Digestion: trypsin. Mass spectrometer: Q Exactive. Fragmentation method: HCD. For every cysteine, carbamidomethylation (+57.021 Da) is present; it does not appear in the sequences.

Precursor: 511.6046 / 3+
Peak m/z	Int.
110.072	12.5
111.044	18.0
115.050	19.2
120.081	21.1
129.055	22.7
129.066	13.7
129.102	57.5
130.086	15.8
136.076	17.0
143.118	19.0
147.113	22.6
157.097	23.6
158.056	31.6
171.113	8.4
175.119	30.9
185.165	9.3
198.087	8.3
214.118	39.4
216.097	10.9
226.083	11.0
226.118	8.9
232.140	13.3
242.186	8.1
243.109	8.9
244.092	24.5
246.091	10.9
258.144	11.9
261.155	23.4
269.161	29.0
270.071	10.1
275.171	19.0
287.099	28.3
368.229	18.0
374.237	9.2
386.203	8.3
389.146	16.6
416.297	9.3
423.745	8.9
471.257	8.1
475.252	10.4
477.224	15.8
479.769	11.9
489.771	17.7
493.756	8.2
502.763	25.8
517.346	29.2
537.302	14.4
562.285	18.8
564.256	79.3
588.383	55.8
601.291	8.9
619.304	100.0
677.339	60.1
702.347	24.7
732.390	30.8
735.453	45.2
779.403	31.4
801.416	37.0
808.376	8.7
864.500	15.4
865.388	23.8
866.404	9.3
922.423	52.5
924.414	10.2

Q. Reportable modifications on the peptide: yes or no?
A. No reportable modification.

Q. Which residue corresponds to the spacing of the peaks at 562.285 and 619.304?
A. The gap is 57.019, which matches glycine (G), residue mass 57.021.

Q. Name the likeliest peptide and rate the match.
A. {"LKEAMEVIGSAEQK": 0.99}

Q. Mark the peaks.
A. {"129.10": "y1-H2O+", "130.09": "y1-NH3+", "147.11": "y1+", "198.09": "int GSA-H2O", "216.10": "int GSA", "242.19": "b2+", "258.14": "y2-NH3+", "275.17": "y2+", "386.20": "y3-H2O+", "475.25": "y4+", "562.29": "y5+", "601.29": "y6-H2O+", "619.30": "y6+", "702.35": "b6+", "732.39": "y7+", "801.42": "b7+"}